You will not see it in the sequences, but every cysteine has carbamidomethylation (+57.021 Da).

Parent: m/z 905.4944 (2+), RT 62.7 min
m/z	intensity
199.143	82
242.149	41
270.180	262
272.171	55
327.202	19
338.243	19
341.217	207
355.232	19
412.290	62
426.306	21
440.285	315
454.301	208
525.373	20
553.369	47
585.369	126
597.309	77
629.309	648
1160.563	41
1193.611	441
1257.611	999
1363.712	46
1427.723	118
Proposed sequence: VVAIGLPPESM[Oxidation]DLSIPR
Estimated confidence: 0.99
Modifications: oxidation on M11 | Molecular formula: C80H136N20O25S | Calculated mass: 1808.9706 Da | Precursor mass error: +2.0 ppm | Stretches of unproven order: P8-D12, L13-I15, P16-R17
Peak assignments:
199.143	82	b2
242.149	41	int AIG
270.180	262	b3
272.171	55	y2
327.202	19	unknown
338.243	19	unknown
341.217	207	int VAIG
355.232	19	int AIGL
412.290	62	a5
426.306	21	unknown
440.285	315	b5
454.301	208	unknown
525.373	20	a6
553.369	47	b6
585.369	126	y5
597.309	77	y11-CH4SO^2
629.309	648	y11^2
1160.563	41	y10
1193.611	441	y11-CH4SO
1257.611	999	y11
1363.712	46	y13-CH4SO
1427.723	118	y13

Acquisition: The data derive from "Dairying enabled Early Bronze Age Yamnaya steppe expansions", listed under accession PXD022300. Sample conditions: organism: Homo sapiens; material: dental calculus (ancient). Proteolytic enzyme: trypsin. Mass spectrometer used: Q Exactive HF.